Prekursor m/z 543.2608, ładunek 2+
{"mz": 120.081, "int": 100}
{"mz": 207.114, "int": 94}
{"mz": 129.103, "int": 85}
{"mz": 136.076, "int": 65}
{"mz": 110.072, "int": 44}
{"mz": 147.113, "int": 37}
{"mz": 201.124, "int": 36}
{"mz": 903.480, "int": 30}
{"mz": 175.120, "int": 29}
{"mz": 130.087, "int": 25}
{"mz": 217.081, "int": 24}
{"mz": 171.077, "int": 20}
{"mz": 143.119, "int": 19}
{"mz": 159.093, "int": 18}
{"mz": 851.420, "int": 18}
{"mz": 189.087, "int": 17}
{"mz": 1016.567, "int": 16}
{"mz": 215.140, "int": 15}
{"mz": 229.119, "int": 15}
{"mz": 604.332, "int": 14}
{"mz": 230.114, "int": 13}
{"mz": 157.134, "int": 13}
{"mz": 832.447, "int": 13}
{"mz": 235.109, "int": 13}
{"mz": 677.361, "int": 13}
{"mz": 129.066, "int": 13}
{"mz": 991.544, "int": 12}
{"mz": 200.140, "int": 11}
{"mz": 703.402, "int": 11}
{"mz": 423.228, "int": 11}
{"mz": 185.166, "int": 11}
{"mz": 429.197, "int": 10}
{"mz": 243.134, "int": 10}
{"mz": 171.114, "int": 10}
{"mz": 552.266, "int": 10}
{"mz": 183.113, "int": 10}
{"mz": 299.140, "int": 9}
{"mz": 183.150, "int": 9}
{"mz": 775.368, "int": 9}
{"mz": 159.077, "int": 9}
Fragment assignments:
147.113 → y_1
423.228 → y_3
552.266 → y_4
851.420 → y_7
235.109 → b_2
129.103 → y_1-H2O
130.087 → y_1-NH3
207.114 → a_2
429.197 → int(DAIE)
120.081 → F immonium
Candidate: SFDAIEFEK - 99%
Chemical formula: C50H72N10O17
Mass error: -0.6 ppm
Explained intensity: 43%
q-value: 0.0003
Order not fixed by the main ion series: S1-F2, D3-I5, F7-E8

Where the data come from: Digestion was done with trypsin. Ions fragmented via HCD.